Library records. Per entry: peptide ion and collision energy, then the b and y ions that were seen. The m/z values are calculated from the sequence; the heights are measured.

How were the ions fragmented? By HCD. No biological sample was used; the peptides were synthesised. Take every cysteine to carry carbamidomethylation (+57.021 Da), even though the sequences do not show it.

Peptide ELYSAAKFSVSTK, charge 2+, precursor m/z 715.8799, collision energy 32
147.113 93 y1
243.134 98 b2
248.160 81 y2
335.193 40 y3
406.197 16 b3
434.250 15 y8++
434.261 15 y4
469.769 16 y9++
513.285 40 y10++
521.293 20 y5
594.817 100 y11++
651.359 33 y12++
668.361 47 y6
796.456 34 y7
938.531 46 y9
1025.563 64 y10
1188.626 60 y11

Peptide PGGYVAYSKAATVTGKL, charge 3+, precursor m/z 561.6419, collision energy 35
132.102 13 y1
155.081 41 b2
212.103 54 b3
260.197 38 y2
317.218 39 y3
375.166 100 b4
418.266 46 y4
444.779 5 y9++
474.235 66 b5
488.295 9 y10++
497.753 12 b10++
517.334 9 y5
533.272 7 b11++
545.272 72 b6
569.827 11 y11++
583.796 4 b12++
605.346 14 y12++
618.382 21 y6
654.880 10 y13++
689.419 30 y7
708.335 31 b7
712.364 3 b15++
736.411 3 y14++
760.456 45 y8
764.922 7 y15++
776.412 4 b16++
793.433 33 y16++
795.367 10 b8
888.551 13 y9
923.462 3 b9
975.583 24 y10
994.499 4 b10
1065.536 3 b11
1138.647 15 y11
1166.584 5 b12
1209.684 13 y12

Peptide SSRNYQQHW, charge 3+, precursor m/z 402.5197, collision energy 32
175.071 6 b2
205.097 20 y1
304.643 8 b5++
331.172 44 b3
342.156 78 y2
445.215 100 b4
470.215 11 y3
516.244 5 y7++
559.760 17 y8++
598.273 6 y4
608.279 36 b5
736.337 7 b6
761.337 6 y5
864.396 5 b7

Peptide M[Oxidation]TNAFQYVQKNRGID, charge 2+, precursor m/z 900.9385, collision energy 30
249.090 73 b2
363.133 28 b3
434.170 66 b4
460.251 19 y4
574.294 51 y5
581.239 24 b5
610.823 9 y10++
684.357 18 y11++
702.389 48 y6
709.297 14 b6
719.875 25 y12++
749.367 17 b12++
776.897 46 y13++
777.878 10 b13++
827.421 21 y14++
830.448 89 y7
834.420 31 b14++
872.361 13 b7
929.516 70 y8
1092.580 100 y9
1220.638 81 y10
1367.707 58 y11
1438.744 22 y12
1552.787 11 y13

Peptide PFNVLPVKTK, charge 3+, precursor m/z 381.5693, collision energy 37
147.113 5 y1
245.128 42 b2
248.160 19 y2
286.692 3 y5++
343.234 1 y6++
359.171 100 b3
376.255 17 y3
458.240 11 b4
475.324 6 y4
571.324 1 b5
572.377 13 y5
685.461 1 y6
784.529 1 y7

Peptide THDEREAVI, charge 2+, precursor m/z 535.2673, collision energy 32
132.102 11 y1
231.170 7 y2
239.114 43 b2
354.141 5 b3
384.667 8 b6++
420.186 55 b7++
469.720 35 b8++
483.183 1 b4
484.743 49 y8++
587.351 3 y5
716.394 23 y6
768.327 4 b6
831.421 100 y7
839.364 26 b7
938.433 14 b8
968.480 2 y8

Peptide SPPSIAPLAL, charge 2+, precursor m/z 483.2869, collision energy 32
132.102 83 y1
185.092 13 b2
203.139 49 y2
482.261 12 b5
553.298 100 b6
650.351 19 b7
763.435 34 b8
834.472 14 b9